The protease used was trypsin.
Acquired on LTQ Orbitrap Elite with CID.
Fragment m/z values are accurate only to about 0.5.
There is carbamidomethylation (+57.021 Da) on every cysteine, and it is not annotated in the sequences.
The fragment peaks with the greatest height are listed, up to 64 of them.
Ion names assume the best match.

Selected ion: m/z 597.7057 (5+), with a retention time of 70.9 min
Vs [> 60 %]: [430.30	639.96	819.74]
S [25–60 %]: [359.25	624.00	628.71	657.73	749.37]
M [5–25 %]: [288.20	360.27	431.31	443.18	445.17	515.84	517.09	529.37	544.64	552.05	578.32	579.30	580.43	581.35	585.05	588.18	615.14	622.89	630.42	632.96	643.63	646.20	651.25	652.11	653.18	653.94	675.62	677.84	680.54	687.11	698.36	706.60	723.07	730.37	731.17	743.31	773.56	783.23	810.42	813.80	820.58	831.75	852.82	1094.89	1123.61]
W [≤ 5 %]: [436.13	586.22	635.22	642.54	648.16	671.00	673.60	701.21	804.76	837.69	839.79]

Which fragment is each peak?
| m/z | ion |
|---|---|
| 288.20 | y2 |
| 359.25 | y3 |
| 430.30 | y4 |
| 529.37 | y5 |
| 624.00 | y18^3 |
| 517.09 | b4 |
| 743.31 | b6 |
| 622.89 | b10^2 |
| 773.56 | b13^2 |
| 706.60 | b18^3 |
| 1094.89 | b19^2 |
| 730.37 | b19^3 |
| 749.37 | b20^3 |
| 819.74 | b22^3 |
| 360.27 | y3 13C |
| 431.31 | y4 13C |

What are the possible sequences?
CVEQIIEKDEGPFYTHLGAGPNVAAIR
Conf.: 99%

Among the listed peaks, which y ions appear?
y2, y3, y4, y5 and y18.

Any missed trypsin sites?
The chain stayed uncut after K8, which makes 1.